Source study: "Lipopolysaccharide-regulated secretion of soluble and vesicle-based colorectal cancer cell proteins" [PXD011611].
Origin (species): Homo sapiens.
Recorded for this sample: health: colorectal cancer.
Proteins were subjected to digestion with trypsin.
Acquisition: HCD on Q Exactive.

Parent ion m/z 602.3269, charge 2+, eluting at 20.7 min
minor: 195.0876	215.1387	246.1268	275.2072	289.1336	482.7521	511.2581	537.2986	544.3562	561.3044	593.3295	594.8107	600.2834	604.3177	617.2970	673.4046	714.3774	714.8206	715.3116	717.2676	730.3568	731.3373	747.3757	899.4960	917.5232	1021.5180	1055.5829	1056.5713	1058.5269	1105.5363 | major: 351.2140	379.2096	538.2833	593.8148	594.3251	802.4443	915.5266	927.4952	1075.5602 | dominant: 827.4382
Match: KC(+57.02)LEELQKR
How sure: 99%
Chemical formula: C50H90N16O16S | Theoretical neutral mass: 1202.6441 Da | Precursor error: -4.1 ppm | Backbone bonds with an ion: 5 of 8 | From protein: Proteasome subunit beta type-2 (PSMB2, P49721) | Residues: 162-170 | Observed mass: 1202.639 Da
Fragment annotation:
m/z 544.3562: y4
m/z 673.4046: y5
m/z 802.4443: y6
m/z 915.5266: y7
m/z 1075.5602: y8
m/z 538.2833: y8^2
m/z 289.1336: b2
m/z 1058.5269: y8-NH3
m/z 593.3295: prec-H2O^2
m/z 593.8148: prec-NH3^2